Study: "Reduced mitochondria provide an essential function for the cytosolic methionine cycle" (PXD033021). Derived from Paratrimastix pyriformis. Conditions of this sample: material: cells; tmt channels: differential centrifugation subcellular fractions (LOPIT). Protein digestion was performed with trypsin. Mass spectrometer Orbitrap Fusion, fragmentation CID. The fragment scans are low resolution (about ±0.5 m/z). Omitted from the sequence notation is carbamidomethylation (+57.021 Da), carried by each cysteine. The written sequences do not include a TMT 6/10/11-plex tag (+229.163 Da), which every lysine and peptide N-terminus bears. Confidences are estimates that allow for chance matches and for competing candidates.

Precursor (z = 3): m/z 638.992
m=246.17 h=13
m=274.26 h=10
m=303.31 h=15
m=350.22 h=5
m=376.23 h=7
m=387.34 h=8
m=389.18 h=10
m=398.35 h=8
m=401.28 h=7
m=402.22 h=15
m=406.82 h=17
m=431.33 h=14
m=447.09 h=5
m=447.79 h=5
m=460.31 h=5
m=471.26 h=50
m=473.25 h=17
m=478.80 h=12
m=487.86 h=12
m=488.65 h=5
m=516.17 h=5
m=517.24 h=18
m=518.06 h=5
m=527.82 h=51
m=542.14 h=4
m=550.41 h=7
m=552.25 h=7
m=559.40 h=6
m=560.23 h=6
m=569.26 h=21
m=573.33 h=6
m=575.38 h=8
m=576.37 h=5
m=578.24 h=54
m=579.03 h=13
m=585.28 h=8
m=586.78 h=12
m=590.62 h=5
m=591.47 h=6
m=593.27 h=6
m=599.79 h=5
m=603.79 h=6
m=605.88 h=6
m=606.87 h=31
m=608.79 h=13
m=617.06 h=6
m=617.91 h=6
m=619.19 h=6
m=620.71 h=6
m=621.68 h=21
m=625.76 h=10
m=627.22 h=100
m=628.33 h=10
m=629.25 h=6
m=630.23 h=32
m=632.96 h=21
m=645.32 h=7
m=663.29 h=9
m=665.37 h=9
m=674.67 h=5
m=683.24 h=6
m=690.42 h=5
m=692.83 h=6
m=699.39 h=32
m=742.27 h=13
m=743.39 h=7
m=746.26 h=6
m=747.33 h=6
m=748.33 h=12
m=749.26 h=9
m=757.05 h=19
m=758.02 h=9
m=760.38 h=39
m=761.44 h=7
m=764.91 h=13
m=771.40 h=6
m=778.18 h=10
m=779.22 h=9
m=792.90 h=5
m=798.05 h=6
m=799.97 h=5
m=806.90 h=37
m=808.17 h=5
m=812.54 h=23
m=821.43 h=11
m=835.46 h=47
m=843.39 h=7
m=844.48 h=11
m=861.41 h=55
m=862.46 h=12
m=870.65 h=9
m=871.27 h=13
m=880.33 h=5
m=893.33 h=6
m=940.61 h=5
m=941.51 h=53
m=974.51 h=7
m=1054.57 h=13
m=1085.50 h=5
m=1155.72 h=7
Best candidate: DQPELELTDQDVQR (near certain)
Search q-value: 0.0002; Source protein: Deoxynucleoside triphosphate triphosphohydrolase SAMHD1 (PAPYR_517, A0ABQ8UY94); Protein positions: 109-122; Residues whose order the peaks leave open: D1-Q2, P3-E4
Assignments:
303.31,y2 +QR
402.22,y3 +V
517.24,y4 +D
645.32,y5 +Q
760.38,y6 +D
861.41,y7 +T
431.33,y7^2
974.51,y8 +L
487.86,y8^2
608.79,y10^2 +LE
473.25,b2 +DQ
699.39,b4 +PE
812.54,b5 +L
941.51,b6 +E
471.26,b6^2
1054.57,b7 +L
527.82,b7^2
1155.72,b8 +T
578.24,b8^2
806.90,b12^2
871.27,b13^2 +Q
843.39,y7-H2O
478.80,y8-H2O^2
1085.50,y9-H2O
748.33,b11-H2O^2
632.96,p-H2O^3
518.06,y4 13C
761.44,y6 13C
862.46,y7 13C